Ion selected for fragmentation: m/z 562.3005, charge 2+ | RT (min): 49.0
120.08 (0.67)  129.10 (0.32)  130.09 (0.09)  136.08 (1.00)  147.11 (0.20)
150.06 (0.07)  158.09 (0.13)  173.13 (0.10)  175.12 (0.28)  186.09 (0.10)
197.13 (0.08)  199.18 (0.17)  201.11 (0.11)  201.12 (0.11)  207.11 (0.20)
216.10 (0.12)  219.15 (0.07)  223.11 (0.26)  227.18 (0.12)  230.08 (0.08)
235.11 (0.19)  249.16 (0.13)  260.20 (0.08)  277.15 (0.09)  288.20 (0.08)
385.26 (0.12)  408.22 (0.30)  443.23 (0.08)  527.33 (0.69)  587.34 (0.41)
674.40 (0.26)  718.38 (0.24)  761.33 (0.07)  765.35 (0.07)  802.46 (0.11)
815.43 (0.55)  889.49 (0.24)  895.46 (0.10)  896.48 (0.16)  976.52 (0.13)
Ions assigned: y5 (527.33), imm(F) (120.08), y1 (175.12), y6 (674.40), y8 (889.49), a2 (207.11), b2 (235.11), y9 (976.52), y1-NH3 (158.09), y7 (802.46), y2 (288.20), b7 (765.35)
Best match: FSSQFPAALR (99%)
Molecular formula: C52H78N14O14
Calculated monoisotopic mass: 1122.5822 Da
Precursor error: +3.8 ppm
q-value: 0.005
Neutral mass: 1122.586 Da

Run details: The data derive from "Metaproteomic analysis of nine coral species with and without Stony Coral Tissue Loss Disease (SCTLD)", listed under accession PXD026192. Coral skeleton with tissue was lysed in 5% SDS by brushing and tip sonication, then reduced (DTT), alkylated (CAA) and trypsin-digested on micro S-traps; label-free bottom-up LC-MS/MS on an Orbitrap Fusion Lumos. Recorded for this sample: organism: Diploria labyrinthiformis; material: coral nubbin (tissue with skeleton). Protease used: trypsin. The instrument used was Orbitrap Fusion Lumos.